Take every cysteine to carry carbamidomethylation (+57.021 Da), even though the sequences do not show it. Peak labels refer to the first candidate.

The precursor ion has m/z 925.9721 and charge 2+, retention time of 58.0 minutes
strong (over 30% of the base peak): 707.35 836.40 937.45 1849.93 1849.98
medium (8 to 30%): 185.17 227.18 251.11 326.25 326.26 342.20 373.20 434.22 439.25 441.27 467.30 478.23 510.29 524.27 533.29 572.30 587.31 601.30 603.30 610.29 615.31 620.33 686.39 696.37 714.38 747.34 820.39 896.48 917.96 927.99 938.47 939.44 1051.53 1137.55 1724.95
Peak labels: 434.22 is y3 +VCR, 533.29 is y4 +V, 620.33 is y5 +S, 707.35 is y6 +S, 836.40 is y7 +E, 937.45 is y8 +T, 1137.55 is y10 +SL, 326.25 is b3 +VLL, 441.27 is b4 +D, 714.38 is b6 +SW, 603.30 is y5-NH3, 510.29 is b5-H2O, 696.37 is b6-H2O, 896.48 is b8-H2O, 686.39 is a6
Best candidate: VLLDSWSLTESSVVCR (0.99)
Modifications: only the fixed ones
Elemental formula: C80H131N21O27S
Calculated monoisotopic mass: 1849.9244 Da
Precursor error: +2.8 ppm
Neutral mass: 1849.930 Da

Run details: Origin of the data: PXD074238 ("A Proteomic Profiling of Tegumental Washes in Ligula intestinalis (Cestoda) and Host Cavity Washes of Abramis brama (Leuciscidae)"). Recorded for this sample: extract: PBS wash with protease inhibitors. The sample was digested using trypsin. Run on timsTOF Pro.